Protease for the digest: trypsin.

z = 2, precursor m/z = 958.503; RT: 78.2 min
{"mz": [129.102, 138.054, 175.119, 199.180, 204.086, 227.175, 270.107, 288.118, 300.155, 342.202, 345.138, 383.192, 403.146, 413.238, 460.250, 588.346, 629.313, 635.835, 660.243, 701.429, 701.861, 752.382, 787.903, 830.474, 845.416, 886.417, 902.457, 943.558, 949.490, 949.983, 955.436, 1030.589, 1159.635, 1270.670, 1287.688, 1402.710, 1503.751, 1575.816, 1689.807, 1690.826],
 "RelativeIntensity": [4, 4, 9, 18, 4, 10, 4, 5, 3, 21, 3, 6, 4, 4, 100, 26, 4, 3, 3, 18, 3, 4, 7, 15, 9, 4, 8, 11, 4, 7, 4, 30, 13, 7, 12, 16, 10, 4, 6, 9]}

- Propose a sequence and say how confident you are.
  1. ILDATDQESLELKPTSR (prob. 0.99)

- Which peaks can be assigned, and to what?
  175.119 (y1), 199.180 (a2), 227.175 (b2), 270.107 (internal DAT-18), 288.118 (internal DAT), 300.155 (internal LDA), 342.202 (b3), 345.138 (internal TDQ), 403.146 (internal DATD), 413.238 (b4), 460.250 (y4), 588.346 (y5), 629.313 (b6), 635.835 (y11-17^2+), 701.429 (y6), 701.861 (y12^2+), 752.382 (y13^2+), 787.903 (y14^2+), 830.474 (y7), 845.416 (y15^2+), 886.417 (b8), 943.558 (y8), 949.490 (precursor-18^2+), 949.983 (precursor-17^2+), 955.436 (b9-18), 1030.589 (y9), 1159.635 (y10), 1270.670 (y11-17), 1287.688 (y11), 1402.710 (y12), 1503.751 (y13), 1689.807 (y15)

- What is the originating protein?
  Dyslexia-associated protein KIAA0319-like protein (Kiaa0319l, Q8K135), residues 969 to 985; number of other genes with the same peptide: 1.

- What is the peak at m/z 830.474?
  The peak at m/z 830.474 is the ion y7, which here means the last 7 residues (ELKPTSR), charge 1+.

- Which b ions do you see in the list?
  b2, b3, b4, b6 and b8.

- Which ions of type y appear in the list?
  y1, y4, y5, y6, y7, y8, y9, y10, y11, y12, y13, y14 and y15.